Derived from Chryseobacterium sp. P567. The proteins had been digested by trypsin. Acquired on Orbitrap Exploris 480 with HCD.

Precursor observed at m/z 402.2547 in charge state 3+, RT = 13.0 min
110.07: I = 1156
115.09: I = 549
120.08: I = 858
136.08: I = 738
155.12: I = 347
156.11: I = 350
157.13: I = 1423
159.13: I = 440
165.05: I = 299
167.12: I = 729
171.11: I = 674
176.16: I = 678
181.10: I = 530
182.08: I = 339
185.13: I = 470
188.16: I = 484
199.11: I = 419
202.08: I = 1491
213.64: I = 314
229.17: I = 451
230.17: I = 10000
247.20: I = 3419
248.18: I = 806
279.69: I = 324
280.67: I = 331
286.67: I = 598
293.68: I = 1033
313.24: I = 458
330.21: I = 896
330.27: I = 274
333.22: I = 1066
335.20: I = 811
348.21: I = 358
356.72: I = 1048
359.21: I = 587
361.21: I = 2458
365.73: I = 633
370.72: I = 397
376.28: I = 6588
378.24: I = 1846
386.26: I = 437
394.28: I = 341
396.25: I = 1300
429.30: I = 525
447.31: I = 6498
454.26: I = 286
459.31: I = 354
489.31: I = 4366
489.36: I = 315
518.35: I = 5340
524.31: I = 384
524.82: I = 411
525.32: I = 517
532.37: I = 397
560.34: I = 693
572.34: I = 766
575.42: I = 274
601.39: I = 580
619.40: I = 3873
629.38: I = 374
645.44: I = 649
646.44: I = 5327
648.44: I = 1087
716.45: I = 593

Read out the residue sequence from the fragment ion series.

Charge 3+ and m/z 402.2547 put the neutral mass of the precursor at 1203.742 Da.

y series, read from the C-terminus, starting from water plus a proton (19.018):
y1 376.28: +357.26 = K(+229.16)
y2 447.31: +71.03 = A
y3 518.35: +71.04 = A
y4 619.40: +101.05 = T
y5 716.45: +97.05 = P
Whole peptide (MH+) minus the last y ion: 488.30 = a gap that fits K(+229.16) + M (order open)

So far the sequence reads <gap 488.30>PTAAK(tmt), with masses in place of the unread parts.

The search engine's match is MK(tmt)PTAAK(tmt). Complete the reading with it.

- MK(tmt): calculated 488.298, observed 488.30
Whole peptide: calculated 1203.742 Da, measured 1203.742.

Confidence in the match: 98%
Assignments:
| m/z | ion |
|---|---|
| 230.17 | intact tag |
| 376.28 | y1 |
| 447.31 | y2 |
| 518.35 | y3 |
| 489.31 | b2 |
| 619.40 | y4 |
| 396.25 | precursor-H2O³⁺ |
| 293.68 | b3²⁺ |
| 335.20 | b4-H2O²⁺ |
| 716.45 | y5 |
| 601.39 | y4-H2O |
| 429.30 | y2-H2O |
| 370.72 | b5-H2O²⁺ |